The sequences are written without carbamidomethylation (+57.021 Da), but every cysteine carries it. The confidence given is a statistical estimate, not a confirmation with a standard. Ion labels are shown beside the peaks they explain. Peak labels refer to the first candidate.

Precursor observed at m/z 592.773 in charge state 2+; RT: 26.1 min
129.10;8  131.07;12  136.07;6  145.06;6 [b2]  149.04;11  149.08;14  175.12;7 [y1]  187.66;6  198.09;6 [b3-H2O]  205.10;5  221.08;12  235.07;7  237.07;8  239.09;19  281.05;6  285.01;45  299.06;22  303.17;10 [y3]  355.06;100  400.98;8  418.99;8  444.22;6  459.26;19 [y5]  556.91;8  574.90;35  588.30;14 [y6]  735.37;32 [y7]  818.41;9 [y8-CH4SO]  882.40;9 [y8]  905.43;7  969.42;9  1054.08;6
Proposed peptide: GSASM[+15.9949]FEGVGAR
Reliability: high
Mods: oxidation on M5 | Molecular formula: C48H77N15O18S | Theoretical neutral mass: 1183.5292 Da | Explained intensity: 24% | Backbone bonds with an ion: 7 of 11 | Precursor neutral mass: 1183.531 Da

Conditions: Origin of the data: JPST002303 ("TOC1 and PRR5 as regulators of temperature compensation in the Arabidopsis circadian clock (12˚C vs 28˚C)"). The sample was taken from Arabidopsis thaliana. Protease for the digest: trypsin. The fragmentation method was HCD, and the measurements were made on Orbitrap Exploris 480.